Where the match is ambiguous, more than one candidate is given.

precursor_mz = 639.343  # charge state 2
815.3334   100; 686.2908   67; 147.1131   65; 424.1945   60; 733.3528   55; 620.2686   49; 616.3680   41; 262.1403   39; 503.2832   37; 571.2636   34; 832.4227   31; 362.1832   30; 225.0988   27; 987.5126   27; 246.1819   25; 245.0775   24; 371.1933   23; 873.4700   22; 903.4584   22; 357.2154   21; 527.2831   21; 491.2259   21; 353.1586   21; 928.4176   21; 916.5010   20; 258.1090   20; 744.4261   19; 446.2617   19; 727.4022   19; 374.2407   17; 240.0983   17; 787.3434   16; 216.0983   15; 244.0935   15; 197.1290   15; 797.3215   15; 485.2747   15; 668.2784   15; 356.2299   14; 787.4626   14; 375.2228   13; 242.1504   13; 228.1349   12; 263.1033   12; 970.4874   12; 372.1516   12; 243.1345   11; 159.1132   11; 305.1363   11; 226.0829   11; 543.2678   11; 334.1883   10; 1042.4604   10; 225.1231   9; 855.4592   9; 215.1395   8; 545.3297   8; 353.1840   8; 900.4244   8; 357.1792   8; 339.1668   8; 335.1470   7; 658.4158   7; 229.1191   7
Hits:
- [-17.0265]-QLHEELVALDK: 99%
Mods: cyclisation to pyroglutamate on the N-terminus
Formula: C57H92N14O19
Theoretical neutral mass: 1276.6663 Da
Backbone bonds with an ion: 9 of 10
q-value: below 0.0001
Protein's organism: Danio rerio
Observed mass: 1276.671 Da
Order taken from the database: Q1-L2
Peak annotations:
815.3334   100 = none; 686.2908   67 = none; 147.1131   65 = y1+; 424.1945   60 = none; 733.3528   55 = b6+; 620.2686   49 = b5+; 616.3680   41 = none; 262.1403   39 = y2+; 503.2832   37 = none; 571.2636   34 = none; 832.4227   31 = b7+; 362.1832   30 = b3+; 225.0988   27 = none; 987.5126   27 = none; 246.1819   25 = none; 245.0775   24 = none; 371.1933   23 = none; 873.4700   22 = none; 903.4584   22 = b8+; 357.2154   21 = y3-H2O+; 527.2831   21 = y9++; 491.2259   21 = b4+; 353.1586   21 = none; 928.4176   21 = none; 916.5010   20 = y8+; 258.1090   20 = none; 744.4261   19 = none; 446.2617   19 = y4+; 727.4022   19 = none; 374.2407   17 = none; 240.0983   17 = none; 787.3434   16 = none; 216.0983   15 = none; 244.0935   15 = none; 197.1290   15 = a2+; 797.3215   15 = none; 485.2747   15 = none; 668.2784   15 = none; 356.2299   14 = none; 787.4626   14 = y7+; 375.2228   13 = y3+; 242.1504   13 = none; 228.1349   12 = none; 263.1033   12 = none; 970.4874   12 = none; 372.1516   12 = none; 243.1345   11 = none; 159.1132   11 = none; 305.1363   11 = none; 226.0829   11 = none; 543.2678   11 = none; 334.1883   10 = a3+; 1042.4604   10 = none; 225.1231   9 = b2+; 855.4592   9 = none; 215.1395   8 = none; 545.3297   8 = y5+; 353.1840   8 = none; 900.4244   8 = none; 357.1792   8 = none; 339.1668   8 = none; 335.1470   7 = none; 658.4158   7 = y6+; 229.1191   7 = none

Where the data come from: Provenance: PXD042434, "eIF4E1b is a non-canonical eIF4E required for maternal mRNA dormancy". The sample was obtained from Danio rerio. Digest: trypsin. Fragmentation: HCD.